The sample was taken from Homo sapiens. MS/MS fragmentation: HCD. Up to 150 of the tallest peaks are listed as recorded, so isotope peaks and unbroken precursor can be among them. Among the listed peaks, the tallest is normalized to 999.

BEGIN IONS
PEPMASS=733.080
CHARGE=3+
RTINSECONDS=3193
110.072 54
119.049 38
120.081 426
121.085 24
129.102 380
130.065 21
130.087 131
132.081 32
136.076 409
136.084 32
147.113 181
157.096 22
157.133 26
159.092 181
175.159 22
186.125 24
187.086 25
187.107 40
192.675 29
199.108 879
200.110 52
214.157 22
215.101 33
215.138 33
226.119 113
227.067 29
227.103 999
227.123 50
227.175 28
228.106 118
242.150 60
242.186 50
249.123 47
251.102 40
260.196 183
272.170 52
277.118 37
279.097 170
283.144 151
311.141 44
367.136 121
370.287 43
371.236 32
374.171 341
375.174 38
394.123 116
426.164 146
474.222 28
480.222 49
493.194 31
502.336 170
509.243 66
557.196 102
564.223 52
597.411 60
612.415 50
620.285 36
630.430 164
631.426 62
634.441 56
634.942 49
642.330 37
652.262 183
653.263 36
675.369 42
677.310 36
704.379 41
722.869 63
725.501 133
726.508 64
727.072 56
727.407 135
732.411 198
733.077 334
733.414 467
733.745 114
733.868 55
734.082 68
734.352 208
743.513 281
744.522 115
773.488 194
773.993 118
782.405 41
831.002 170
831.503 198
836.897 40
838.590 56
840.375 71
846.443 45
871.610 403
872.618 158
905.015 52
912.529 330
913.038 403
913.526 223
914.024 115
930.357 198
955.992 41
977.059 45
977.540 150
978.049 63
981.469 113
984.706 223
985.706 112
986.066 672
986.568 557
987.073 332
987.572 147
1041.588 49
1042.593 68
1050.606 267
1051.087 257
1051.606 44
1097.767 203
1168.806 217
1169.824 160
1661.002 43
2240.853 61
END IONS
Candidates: {"PEFYDYDVALIKLKNKLK": 0.99}
Modifications: none
Elemental formula: C105H165N23O28
Monoisotopic mass: 2196.2194 Da
Assignments: 120.081 is Imm-F, 121.085 is Imm-F M+1, 129.102 is y1-H2O, 130.087 is y1-NH3, 136.076 is Imm-Y, 147.113 is y1, 187.107 is internal DV-CO, 199.108 is a2, 200.110 is a2 M+1, 215.101 is internal DV, 227.103 is b2, 227.175 is internal LI, 228.106 is b2 M+1, 242.186 is y2-H2O, 249.123 is internal EF-CO, 251.102 is internal YD-CO, 260.196 is y2, 277.118 is internal EF, 279.097 is internal YD, 283.144 is internal FY-CO, 311.141 is internal FY, 374.171 is b3, 375.174 is b3 M+1, 394.123 is internal DYD, 426.164 is internal FYD, 493.194 is internal DYDV, 502.336 is y4, 630.430 is y5, 634.441 is y11++, 634.942 is y11++ M+1, 652.262 is b5, 653.263 is b5 M+1, 727.072 is precursor-H2O+++, 727.407 is precursor-NH3+++, 733.077 is precursor+++, 733.414 is precursor+++ M+1, 733.745 is precursor+++ M+2, 734.082 is precursor+++ M+3, 743.513 is y6, 744.522 is y6 M+1, 773.488 is y13++, 773.993 is y13++ M+1, 831.002 is y14++, 831.503 is y14++ M+1, 871.610 is y7, 872.618 is y7 M+1, 912.529 is y15++, 913.038 is y15++ M+1, 930.357 is b7, 977.059 is y16-H2O++, 984.706 is y8, 985.706 is y8 M+1, 986.066 is y16++, 986.568 is y16++ M+1, 987.073 is y16++ M+2, 987.572 is y16++ M+3, 1041.588 is y17-H2O++, 1097.767 is y9, 1168.806 is y10, 1661.002 is y14